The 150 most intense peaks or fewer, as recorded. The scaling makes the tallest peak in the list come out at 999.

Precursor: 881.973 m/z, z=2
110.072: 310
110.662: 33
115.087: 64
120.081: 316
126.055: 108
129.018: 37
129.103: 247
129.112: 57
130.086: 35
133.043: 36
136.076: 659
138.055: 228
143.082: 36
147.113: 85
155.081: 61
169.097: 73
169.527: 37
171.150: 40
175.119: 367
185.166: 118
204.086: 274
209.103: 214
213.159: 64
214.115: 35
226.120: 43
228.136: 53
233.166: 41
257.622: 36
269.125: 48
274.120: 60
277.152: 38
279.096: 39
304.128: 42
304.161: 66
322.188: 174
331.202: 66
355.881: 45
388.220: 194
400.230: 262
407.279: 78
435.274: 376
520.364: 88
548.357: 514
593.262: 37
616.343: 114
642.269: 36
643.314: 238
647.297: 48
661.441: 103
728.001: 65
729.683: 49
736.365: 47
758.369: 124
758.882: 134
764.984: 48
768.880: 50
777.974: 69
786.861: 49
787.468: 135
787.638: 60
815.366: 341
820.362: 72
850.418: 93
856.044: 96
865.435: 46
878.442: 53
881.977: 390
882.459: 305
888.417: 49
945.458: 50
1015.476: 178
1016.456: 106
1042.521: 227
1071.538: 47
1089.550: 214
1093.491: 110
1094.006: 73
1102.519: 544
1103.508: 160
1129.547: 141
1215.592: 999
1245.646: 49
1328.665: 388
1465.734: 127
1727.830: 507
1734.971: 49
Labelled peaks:
| m/z | ion |
|---|---|
| 175.119 | y1 |
| 400.230 | y4 |
| 643.314 | y6 |
| 815.366 | y8 |
| 1015.476 | y10 |
| 1102.519 | y11 |
| 1215.592 | y12 |
| 1328.665 | y13 |
| 1465.734 | y14 |
| 768.880 | y15 2+ |
| 435.274 | b4 |
| 548.357 | b5 |
| 661.441 | b6 |
| 407.279 | a4 |
| 520.364 | a5 |
| 881.977 | parent 2+ |
| 169.097 | int(PA) |
| 209.103 | int(AH) |
| 226.120 | int(PAG) |
| 322.188 | int(IAH) |
| 110.072 | immonium H |
| 129.112 | immonium R |
Rank 1: LIAHLISSIGDNEPAGR
Conf.: 99%
Close rivals: -
Molecular formula: C76H127N23O25
Monoisotopic mass: 1761.9373 Da
Bond coverage: 10 of 16
Source protein: MIF4G domain-containing protein (Tb08.29H22.940, Q57VY5)
Location: 212-228
Protein's organism: Trypanosoma brucei
Measured neutral mass: 1761.931 Da
Residues whose order the peaks leave open: S8-I9, G10-D11, N12-E13, P14-G16

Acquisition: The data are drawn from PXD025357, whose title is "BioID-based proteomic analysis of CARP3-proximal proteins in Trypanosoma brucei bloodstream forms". The analysed material came from Trypanosoma brucei. Experimental condition: material: cells; time: bloodstream form. The sample was digested using trypsin. The instrument in this experiment was Q Exactive. Multiply charged fragments may be listed at their singly charged m/z, since the data were charge-deconvoluted.